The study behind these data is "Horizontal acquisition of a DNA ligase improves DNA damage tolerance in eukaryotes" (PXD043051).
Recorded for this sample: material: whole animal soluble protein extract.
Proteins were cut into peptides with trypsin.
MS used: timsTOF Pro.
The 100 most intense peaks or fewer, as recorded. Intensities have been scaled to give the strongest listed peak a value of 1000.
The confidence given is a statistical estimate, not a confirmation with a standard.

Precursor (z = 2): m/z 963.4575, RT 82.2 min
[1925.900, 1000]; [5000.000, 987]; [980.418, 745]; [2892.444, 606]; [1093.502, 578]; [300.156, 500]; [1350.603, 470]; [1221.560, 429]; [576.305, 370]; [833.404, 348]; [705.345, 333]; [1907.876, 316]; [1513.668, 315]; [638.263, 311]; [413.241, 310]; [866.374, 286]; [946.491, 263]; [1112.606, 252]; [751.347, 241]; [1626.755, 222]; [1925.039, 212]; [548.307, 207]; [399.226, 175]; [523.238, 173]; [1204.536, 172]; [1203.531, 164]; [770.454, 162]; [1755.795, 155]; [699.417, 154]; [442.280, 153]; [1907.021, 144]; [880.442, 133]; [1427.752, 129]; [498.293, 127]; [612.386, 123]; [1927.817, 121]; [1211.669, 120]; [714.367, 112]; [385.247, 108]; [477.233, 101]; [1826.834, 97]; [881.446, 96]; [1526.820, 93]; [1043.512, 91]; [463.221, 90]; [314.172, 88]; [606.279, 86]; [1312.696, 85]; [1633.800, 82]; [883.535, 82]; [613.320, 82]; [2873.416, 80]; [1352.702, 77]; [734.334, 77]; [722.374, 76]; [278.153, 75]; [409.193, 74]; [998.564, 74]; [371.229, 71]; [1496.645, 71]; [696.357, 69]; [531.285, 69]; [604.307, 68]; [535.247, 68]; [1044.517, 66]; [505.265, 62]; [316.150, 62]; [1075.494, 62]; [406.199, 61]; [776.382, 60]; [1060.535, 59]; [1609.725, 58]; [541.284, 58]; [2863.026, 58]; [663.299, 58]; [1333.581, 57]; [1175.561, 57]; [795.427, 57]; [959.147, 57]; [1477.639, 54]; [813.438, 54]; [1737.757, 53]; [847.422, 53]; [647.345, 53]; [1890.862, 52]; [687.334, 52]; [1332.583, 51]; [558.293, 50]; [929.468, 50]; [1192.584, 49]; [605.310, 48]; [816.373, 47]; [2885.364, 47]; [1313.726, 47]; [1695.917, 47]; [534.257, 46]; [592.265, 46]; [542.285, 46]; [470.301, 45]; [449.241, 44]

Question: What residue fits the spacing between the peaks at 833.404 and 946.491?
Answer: The spacing of 113.087 matches leucine or isoleucine (L/I), whose residue mass is 113.084.

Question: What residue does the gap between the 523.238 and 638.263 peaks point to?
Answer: Observed 115.025, residue mass 115.027, matched to aspartate (D).

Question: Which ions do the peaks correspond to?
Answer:
1925.900 → prec
980.418 → y8
1093.502 → y9
300.156 → b3
1350.603 → y11
1221.560 → y10
576.305 → b5
833.404 → b7
705.345 → b6
1513.668 → y12
638.263 → y5
413.241 → b4
866.374 → y7
946.491 → b8
751.347 → y6
1626.755 → y13
548.307 → a5
523.238 → y4
1204.536 → y10-NH3
1755.795 → y14
385.247 → a4
477.233 → internal-AELY
1826.834 → y15
1043.512 → b9-NH3
314.172 → internal-AEL
278.153 → y2
409.193 → y3
1496.645 → y12-NH3
1044.517 → b9-NH3 iso1
1075.494 → y9-H2O
406.199 → internal-ELY
1060.535 → b9
1609.725 → y13-NH3
1333.581 → y11-NH3
1175.561 → b10
687.334 → b6-H2O
1332.583 → y11-H2O
558.293 → b5-H2O
929.468 → b8-NH3
816.373 → b7-NH3
534.257 → internal-LYEQ

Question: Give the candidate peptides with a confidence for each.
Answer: VAELYEQLNDLDNMMK - 99%

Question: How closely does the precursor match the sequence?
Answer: The computed m/z is 963.4528; the error is therefore +4.9 ppm.

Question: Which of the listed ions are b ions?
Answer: b3, b4, b5, b6, b7, b8, b9 and b10.

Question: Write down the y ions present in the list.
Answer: y2, y3, y4, y5, y6, y7, y8, y9, y10, y11, y12, y13, y14 and y15.

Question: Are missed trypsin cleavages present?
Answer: No missed sites.